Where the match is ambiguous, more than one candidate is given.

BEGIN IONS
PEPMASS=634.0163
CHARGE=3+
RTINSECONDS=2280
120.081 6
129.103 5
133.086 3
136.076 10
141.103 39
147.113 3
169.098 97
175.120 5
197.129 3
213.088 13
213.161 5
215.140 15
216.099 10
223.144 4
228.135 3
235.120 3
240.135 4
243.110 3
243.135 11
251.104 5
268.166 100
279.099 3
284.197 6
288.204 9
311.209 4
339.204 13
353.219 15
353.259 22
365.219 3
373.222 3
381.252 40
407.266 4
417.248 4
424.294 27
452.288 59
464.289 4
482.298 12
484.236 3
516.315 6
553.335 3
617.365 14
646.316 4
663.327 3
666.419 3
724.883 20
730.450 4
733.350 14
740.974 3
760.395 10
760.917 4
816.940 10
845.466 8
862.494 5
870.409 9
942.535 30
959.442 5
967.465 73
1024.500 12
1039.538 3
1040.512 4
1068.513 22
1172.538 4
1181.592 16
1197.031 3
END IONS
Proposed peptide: PAVLAPAVLTPHSGSETPR - high, 99%
Mods: none
Formula: C84H138N24O26
Error: +3.0 ppm
Intensity explained: 74%
Source protein: Paired box protein Pax-4 (PAX4, O43316)
Residues: 145-163
Species: Homo sapiens
Peak annotations: 141.103 (a2) | 169.098 (b2) | 175.120 (y1) | 197.129 (int LT-H2O) | 213.161 (int VL) | 215.140 (int LT) | 235.120 (int PH) | 240.135 (int APA) | 268.166 (b3) | 284.197 (int AVL) | 339.204 (int APAV) | 353.219 (int LAPA) | 353.259 (a4) | 373.222 (y3) | 381.252 (b4) | 424.294 (a5) | 452.288 (b5) | 482.298 (int PAVLT) | 484.236 (y9^2) | 646.316 (y6) | 724.883 (y14^2) | 733.350 (y7) | 760.395 (y15^2) | 816.940 (y16^2) | 870.409 (y8) | 967.465 (y9) | 1068.513 (y10) | 1181.592 (y11)

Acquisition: The sample is from Homo sapiens. Method used for fragmentation: HCD.